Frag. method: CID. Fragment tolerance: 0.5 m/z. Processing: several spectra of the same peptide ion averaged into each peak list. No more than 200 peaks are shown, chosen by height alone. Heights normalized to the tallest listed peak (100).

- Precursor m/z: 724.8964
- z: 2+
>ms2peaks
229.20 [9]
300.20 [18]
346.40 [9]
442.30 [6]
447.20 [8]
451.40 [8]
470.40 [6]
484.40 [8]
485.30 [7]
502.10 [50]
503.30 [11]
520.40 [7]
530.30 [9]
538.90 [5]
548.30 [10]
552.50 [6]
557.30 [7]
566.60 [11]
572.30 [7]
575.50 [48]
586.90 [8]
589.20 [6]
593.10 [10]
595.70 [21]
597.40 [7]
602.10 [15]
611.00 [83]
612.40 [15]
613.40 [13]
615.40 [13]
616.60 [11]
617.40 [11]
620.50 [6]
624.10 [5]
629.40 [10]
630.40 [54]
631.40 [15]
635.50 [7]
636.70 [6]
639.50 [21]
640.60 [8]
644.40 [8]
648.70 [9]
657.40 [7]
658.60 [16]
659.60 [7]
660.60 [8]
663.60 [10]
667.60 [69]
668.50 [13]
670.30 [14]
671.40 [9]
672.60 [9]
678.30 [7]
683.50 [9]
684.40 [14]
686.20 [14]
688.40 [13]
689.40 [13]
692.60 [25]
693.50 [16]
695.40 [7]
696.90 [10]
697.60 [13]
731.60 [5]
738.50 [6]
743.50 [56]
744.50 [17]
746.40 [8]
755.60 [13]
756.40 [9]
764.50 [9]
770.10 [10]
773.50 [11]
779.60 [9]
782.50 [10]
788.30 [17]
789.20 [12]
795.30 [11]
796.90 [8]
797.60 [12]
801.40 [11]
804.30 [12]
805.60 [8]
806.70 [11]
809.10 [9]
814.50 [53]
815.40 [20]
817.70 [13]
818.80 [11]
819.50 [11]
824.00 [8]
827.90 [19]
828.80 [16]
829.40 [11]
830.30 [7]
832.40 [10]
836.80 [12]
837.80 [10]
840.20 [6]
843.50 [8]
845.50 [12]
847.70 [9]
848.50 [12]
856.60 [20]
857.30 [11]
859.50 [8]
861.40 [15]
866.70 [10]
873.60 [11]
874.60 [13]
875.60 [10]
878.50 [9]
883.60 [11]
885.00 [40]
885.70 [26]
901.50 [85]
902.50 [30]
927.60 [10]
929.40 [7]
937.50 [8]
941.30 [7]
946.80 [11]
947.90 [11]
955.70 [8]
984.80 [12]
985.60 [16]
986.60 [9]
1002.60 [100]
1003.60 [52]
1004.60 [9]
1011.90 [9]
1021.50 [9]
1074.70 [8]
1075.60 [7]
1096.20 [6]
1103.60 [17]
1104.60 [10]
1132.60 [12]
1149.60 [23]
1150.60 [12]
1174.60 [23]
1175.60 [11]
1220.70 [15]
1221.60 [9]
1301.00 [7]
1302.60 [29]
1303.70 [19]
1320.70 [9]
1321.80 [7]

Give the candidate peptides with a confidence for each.
DIAFTSALQRAQK
Confidence in the match: 0.99

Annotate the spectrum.
229.20 b2
300.20 b3
442.30 y8-H2O++
447.20 b4
451.40 y8++
502.10 y9++
520.40 a5
530.30 b5-H2O
548.30 b5
575.50 y10++
611.00 y11++
612.40 y5-H2O
630.40 y5
631.40 y5 M+1
667.60 y12++
678.30 a7
743.50 y6
744.50 y6 M+1
801.40 b8-H2O
814.50 y7
815.40 y7 M+1
819.50 b8
901.50 y8
902.50 y8 M+1
929.40 b9-H2O
1002.60 y9
1003.60 y9 M+1
1103.60 b10
1104.60 b10 M+1
1132.60 y10-NH3
1149.60 y10
1150.60 y10 M+1
1174.60 b11
1175.60 b11 M+1
1220.70 y11
1221.60 y11 M+1
1302.60 b12
1303.70 b12 M+1

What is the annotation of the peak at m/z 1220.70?
m/z 1220.70: y11, the last 11 residues (AFTSALQRAQK), charge 1+.

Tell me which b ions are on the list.
b2, b3, b4, b5, b8, b10, b11 and b12.

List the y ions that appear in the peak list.
y5, y6, y7, y8, y9, y10, y11 and y12.

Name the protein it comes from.
Phosphoglycerate mutase (gpm1, P36623), residues 57 to 69.